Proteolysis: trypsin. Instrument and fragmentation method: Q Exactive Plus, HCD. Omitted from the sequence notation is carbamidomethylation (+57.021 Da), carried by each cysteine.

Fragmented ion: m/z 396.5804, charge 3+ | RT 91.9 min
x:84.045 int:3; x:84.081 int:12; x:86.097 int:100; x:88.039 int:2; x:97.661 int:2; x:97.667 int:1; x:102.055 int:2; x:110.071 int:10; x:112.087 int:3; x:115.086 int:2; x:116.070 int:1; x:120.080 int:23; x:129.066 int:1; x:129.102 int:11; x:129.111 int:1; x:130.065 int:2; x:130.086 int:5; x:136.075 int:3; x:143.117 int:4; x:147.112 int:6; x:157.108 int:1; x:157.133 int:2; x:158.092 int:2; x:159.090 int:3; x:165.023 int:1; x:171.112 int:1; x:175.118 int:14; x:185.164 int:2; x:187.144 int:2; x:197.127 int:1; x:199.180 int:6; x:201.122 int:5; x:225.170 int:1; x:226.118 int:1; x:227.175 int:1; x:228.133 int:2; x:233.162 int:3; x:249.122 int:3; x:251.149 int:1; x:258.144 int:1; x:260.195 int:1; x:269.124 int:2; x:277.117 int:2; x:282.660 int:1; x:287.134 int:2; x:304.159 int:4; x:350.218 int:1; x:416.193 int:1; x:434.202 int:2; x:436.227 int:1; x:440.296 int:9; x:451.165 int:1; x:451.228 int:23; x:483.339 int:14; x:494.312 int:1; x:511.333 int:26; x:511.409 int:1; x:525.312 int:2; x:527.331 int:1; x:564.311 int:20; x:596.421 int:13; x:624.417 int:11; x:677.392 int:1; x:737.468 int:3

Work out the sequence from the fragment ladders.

The precursor sits at m/z 396.5804 with charge 3+, so the neutral mass is 1186.719 Da.

y fragments, read from the C-terminus, starting with one water and one proton (19.018):
y1 175.118: +156.100 = R
y2 304.159: +129.041 = E
y3 451.228: +147.069 = F
y4 564.311: +113.083 = L/I
y5 677.392: +113.081 = L/I
MH+ exceeds the last y ion by 510.33, corresponding to a gap, left open

b series, reading in from the N-terminus, initial value a proton (1.007):
b 440.296: +439.289 = a gap, left open
b 511.333: +71.037 = A
b 624.417: +113.084 = L/I

Combined: {439.289}ALLFER. These steps give only the mass of each gap. Read L as L or I.

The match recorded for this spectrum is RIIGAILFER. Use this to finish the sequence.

The gap of 439.289 is RIIG, calculated 439.291.
The peptide's calculated mass is 1186.719 Da.

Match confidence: 99%
Identified fragments: immonium L/I (86.097), b5 (511.333), y3 (451.228), immonium F (120.080), y4 (564.311), y1 (175.118), a5 (483.339), a6 (596.421), b6 (624.417), b4 (440.296), internal II-CO (199.180), y2 (304.159), internal IG-CO (143.117), immonium E-H2O (84.045), internal FE-CO (249.122), immonium R-NH3 (112.087), y2-NH3 (287.134), y3-NH3 (434.202), immonium E (102.055), y1-NH3 (158.092), internal FE (277.117), internal IG (171.112), y5 (677.392), y1-H2O (157.108), y3++ (226.118), internal II (227.175), a1 (129.111), internal GA (129.066), y4++ (282.660), b5-NH3 (494.312)